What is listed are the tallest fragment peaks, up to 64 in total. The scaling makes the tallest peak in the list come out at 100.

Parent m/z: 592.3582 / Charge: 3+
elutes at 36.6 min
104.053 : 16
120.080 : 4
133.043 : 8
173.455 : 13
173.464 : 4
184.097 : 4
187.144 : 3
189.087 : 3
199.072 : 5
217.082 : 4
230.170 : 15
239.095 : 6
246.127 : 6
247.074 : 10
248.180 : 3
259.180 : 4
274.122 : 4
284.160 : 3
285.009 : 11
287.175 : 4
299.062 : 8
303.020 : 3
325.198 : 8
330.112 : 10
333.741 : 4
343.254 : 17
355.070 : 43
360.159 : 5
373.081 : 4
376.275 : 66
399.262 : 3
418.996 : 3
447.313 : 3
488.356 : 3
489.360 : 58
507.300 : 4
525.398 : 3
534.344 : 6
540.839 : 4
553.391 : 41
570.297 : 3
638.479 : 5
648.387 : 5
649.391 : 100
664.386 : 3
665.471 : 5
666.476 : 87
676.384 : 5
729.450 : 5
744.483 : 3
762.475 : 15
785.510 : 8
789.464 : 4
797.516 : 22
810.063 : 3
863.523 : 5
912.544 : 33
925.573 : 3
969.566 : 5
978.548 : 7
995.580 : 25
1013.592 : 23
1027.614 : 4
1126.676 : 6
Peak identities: 376.28 is y(1), 489.36 is y(2), 649.39 is y(3), 325.20 is y(3)++, 762.48 is y(4), 863.52 is y(5), 978.55 is y(6), 343.25 is b(1), 553.39 is b(3), 666.48 is b(4), 797.52 is b(5), 912.54 is b(6), 1013.59 is b(7), 1126.68 is b(8), 995.58 is b(7)-H2O, 525.40 is a(3), 638.48 is a(4), 189.09 is int(DT-CO), 199.07 is int(DT-H2O), 217.08 is int(DT), 246.13 is int(LC(+57.02)-CO), 247.07 is int(MD), 274.12 is int(LC(+57.02)), 360.16 is int(LMD), 570.30 is int(PLLMD), 104.05 is imm. M, 133.04 is imm. C(cam), 230.17 is cleaved tag
Proposed sequence: (+229.16)-LPLLMDTLC(+57.02)LK(+229.16) - firm
Modifications: a TMT 6/10/11-plex tag on the N-terminus, carbamidomethylation on C9 and a TMT 6/10/11-plex tag on K11
Elemental formula: C75[13C]8H145N15[15N]2O20S2
Theoretical neutral mass: 1774.0502 Da
Precursor mass error: +1.4 ppm
Intensity explained: 74%
Cleavages seen: 9 of 10
Organism: Homo sapiens

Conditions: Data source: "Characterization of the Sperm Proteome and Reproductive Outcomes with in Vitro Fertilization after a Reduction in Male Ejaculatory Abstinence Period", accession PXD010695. The sample was sourced from Homo sapiens. Sample conditions: material: sperm from semen; clinical group: normal. Digestion protease: trypsin. Which instrument and fragmentation? Orbitrap Fusion and HCD.